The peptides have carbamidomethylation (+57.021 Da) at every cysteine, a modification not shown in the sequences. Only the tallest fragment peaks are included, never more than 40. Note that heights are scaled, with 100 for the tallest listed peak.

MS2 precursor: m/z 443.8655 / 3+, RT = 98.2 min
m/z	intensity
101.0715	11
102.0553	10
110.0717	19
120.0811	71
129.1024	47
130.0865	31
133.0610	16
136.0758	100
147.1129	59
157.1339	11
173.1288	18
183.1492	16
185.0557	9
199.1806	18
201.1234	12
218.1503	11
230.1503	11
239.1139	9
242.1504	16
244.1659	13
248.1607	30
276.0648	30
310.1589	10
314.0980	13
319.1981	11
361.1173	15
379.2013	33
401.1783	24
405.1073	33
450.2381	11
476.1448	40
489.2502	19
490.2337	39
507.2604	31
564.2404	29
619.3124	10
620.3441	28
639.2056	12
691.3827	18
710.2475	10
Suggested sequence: DCEAYALQMTK
Estimated confidence: secure
Modified residues: only the fixed ones; Protein: Exosome RNA helicase MTR4 (MTREX, P42285); Position in protein: 398-408
Explained peaks:
ion	m/z
immonium Y	136.0758
y1	147.1129
y1-H2O	129.1024
b4	476.1448
y4-NH3	490.2337
b3	405.1073
y3	379.2013
y4	507.2604
y1-NH3	130.0865
b2	276.0648
y2	248.1607
y5	620.3441
y4-H2O	489.2502
y6	691.3827
int. LQ	242.1504
int. CEA	361.1173
b5	639.2056
y2-H2O	230.1503
immonium Q	101.0715
b6	710.2475
immonium E	102.0553

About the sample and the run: Source organism: Homo sapiens. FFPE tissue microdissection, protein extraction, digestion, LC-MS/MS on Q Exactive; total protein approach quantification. The sample: material: colorectal tissue, microdissected cells (FFPE); clinical group: adenoma. Enzymatic digestion was performed using trypsin. Fragmentation method: HCD.